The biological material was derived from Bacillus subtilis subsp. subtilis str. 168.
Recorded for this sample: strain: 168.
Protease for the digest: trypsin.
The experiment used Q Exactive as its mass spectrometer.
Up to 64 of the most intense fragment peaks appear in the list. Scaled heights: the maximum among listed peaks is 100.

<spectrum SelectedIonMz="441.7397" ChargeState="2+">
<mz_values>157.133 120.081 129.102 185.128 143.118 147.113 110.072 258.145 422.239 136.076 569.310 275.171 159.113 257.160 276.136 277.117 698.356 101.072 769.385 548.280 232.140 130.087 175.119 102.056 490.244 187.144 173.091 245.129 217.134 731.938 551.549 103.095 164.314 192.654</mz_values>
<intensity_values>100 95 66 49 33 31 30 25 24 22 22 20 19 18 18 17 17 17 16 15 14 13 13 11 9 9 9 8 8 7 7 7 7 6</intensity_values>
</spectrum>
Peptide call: LAEFFQK (confidence 99%)
Modified residues: none | Molecular formula: C43H63N9O11 | Theoretical neutral mass: 881.4647 Da | Precursor mass error: +0.2 ppm | Matched intensity: 71% | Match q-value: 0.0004 | Species: Bacillus subtilis | Order taken from the database: none
Peak annotations: immonium Q (101.07), immonium E (102.06), immonium F (120.08), y1-H2O (129.10), y1-NH3 (130.09), y1 (147.11), a2 (157.13), b2 (185.13), y2-H2O (257.16), y2-NH3 (258.15), y2 (275.17), internal FQ (276.14), internal EF (277.12), y3 (422.24), y4 (569.31), y5 (698.36), y6 (769.39)